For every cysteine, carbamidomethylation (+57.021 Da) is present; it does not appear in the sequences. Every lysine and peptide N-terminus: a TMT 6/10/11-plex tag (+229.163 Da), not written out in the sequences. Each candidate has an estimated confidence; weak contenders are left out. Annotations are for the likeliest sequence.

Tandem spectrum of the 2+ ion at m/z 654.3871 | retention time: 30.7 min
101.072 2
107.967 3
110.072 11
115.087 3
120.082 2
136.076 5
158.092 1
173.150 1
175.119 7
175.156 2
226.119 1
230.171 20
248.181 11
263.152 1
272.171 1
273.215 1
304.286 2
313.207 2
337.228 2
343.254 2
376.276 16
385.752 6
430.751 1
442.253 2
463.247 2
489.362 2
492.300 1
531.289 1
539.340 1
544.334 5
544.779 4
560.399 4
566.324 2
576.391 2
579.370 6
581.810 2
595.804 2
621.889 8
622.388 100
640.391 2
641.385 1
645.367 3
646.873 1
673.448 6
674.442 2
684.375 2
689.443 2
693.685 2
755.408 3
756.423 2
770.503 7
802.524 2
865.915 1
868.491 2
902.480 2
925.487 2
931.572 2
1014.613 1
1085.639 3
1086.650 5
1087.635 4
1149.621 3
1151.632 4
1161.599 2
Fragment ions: {"376.276": "y1 +K", "489.362": "y2 +I", "560.399": "y3 +A", "689.443": "y4 +E", "802.524": "y5 +I", "931.572": "y6 +E", "442.253": "b2-CH4SO", "684.375": "b4-CH4SO", "622.388": "precursor-CH4SO^2+", "230.171": "whole tag"}
Putative peptide: M[+15.9949]EIEAIK
Estimated probability: 90%
Alternative assignments: none in contention
Modifications: oxidation on M1
Chemical formula: C52[13C]8H104N10[15N]2O17S
Monoisotopic mass: 1306.7572 Da
Precursor mass error: +1.9 ppm
Matched intensity: 48%
Cleavages seen: 6 of 6
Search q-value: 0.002
Precursor neutral mass: 1306.760 Da

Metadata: Taxon: Rattus norvegicus. Conditions of this sample: material: adenohypophysis; multiplexed conditions: negative control and GnRH (gonadorelin) treated. Peptides were generated by digestion with trypsin. Instrument used: Q Exactive HF. Fragmentation used: HCD.